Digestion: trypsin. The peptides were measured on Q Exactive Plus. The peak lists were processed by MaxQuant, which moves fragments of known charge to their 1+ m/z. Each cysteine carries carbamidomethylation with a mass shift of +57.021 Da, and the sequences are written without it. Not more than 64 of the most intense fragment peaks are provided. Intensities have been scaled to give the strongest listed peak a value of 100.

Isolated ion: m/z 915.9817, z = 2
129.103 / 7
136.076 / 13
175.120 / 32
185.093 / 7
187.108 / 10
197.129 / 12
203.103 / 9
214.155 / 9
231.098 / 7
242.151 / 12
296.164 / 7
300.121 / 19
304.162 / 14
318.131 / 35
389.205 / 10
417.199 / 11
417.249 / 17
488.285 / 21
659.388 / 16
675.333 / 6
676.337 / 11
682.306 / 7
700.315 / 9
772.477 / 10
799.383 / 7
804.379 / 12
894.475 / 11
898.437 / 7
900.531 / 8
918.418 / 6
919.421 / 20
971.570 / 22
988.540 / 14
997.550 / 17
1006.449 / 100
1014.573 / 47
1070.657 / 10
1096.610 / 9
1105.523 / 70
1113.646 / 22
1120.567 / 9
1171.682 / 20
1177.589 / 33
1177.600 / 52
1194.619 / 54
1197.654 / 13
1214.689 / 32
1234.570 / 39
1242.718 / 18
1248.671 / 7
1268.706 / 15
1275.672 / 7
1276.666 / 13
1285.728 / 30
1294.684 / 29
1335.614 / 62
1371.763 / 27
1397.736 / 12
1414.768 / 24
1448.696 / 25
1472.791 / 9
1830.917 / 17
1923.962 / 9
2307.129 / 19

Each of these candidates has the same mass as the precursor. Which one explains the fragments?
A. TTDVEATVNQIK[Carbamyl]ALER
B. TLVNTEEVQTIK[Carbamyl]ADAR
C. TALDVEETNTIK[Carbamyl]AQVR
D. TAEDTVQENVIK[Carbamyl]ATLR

A

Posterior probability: 90%
Fragment matches: 175.120 y1; 185.093 b2-H2O; 203.103 b2; 300.121 b3-H2O; 304.162 y2; 318.131 b3; 389.205 a4; 417.199 b4; 417.249 y3; 488.285 y4; 659.388 y5; 700.315 b7-H2O; 772.477 y6; 799.383 b8-H2O; 900.531 y7; 997.550 y8-NH3; 1014.573 y8; 1096.610 y9-NH3; 1113.646 y9; 1197.654 y10-NH3; 1214.689 y10; 1268.706 y11-NH3; 1285.728 y11